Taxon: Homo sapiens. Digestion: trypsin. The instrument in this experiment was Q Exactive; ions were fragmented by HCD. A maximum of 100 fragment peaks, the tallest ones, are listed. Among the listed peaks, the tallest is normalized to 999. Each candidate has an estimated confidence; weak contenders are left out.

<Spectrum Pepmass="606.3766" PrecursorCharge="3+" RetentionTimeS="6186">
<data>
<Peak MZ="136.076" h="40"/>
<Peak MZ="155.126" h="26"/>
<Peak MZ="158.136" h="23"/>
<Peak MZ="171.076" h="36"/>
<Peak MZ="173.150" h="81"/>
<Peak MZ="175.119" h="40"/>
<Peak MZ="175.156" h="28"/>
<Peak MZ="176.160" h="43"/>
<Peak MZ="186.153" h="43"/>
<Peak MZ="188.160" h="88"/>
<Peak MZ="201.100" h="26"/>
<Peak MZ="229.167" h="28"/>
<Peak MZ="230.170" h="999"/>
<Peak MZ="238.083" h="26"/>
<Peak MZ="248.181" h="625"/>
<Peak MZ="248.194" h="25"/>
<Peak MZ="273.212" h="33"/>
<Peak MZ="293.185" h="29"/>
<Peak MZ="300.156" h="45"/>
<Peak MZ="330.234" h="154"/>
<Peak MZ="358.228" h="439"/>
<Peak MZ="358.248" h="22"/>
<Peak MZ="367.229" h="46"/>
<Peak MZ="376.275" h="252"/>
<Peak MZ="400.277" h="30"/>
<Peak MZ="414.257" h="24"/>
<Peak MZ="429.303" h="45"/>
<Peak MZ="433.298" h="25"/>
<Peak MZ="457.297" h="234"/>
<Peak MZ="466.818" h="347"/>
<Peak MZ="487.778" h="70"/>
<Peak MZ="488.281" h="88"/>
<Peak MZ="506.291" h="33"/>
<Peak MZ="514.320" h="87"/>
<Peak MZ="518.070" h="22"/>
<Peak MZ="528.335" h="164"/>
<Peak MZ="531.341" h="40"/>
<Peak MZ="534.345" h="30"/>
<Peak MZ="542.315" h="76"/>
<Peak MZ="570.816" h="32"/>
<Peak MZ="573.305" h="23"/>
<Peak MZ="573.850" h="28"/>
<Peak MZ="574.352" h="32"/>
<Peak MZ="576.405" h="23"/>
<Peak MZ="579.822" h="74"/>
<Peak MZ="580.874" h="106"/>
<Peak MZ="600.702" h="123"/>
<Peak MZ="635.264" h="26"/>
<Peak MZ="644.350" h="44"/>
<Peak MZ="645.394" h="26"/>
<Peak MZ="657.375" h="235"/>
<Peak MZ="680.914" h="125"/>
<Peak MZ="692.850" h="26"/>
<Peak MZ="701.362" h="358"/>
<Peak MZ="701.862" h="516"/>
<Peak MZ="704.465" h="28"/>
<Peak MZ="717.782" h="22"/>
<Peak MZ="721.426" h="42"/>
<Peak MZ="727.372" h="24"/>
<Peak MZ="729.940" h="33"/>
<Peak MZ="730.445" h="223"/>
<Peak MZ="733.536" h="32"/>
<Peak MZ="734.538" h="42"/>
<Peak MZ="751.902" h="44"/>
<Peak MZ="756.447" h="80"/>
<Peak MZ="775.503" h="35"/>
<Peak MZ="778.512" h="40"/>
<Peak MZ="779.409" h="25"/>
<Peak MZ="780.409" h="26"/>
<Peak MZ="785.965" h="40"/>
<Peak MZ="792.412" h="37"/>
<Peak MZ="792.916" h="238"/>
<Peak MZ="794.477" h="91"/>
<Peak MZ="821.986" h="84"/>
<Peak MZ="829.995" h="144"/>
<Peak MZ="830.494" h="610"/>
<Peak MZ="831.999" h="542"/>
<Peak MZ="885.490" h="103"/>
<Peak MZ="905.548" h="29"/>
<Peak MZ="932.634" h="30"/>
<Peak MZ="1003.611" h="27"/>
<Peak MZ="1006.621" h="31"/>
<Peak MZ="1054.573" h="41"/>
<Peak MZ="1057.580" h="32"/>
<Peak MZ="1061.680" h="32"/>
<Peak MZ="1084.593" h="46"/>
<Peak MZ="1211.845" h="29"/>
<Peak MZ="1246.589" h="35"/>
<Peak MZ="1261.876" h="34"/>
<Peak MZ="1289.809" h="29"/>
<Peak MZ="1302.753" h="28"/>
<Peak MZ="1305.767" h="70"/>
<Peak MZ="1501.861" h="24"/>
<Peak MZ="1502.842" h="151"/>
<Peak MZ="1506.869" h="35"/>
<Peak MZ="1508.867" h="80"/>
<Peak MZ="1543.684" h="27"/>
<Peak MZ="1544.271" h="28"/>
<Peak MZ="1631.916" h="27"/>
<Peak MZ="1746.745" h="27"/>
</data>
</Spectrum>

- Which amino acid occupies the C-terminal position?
  Lysine, symbol K.

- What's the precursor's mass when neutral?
  From (m/z − 1.00728) × 3 we get 1816.108 Da.

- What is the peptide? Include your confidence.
  1. (tmt)-QVAEVEAQK(tmt)K(tmt) [99%]

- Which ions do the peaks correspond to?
  tag ion = 230.170 | b1 = 358.228 | y4^2 = 466.818 | y1 = 376.275 | b4 = 657.375 | b2 = 457.297 | y9^2 = 730.445 | b3 = 528.335 | a1 = 330.234 | y8^2 = 680.914 | p-NH3^3 = 600.702 | y6^2 = 580.874 | b6 = 885.490 | b5 = 756.447 | b8 = 1084.593 | internal-VAE = 300.156 | a2 = 429.303 | b9^2 = 721.426 | y5^2 = 531.341 | y2 = 733.536 | y5 = 1061.680 | y4 = 932.634 | y7^2 = 645.394

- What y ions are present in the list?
  y1, y2, y4, y5, y6, y7, y8 and y9.

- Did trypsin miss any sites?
  1, C-terminal to K9.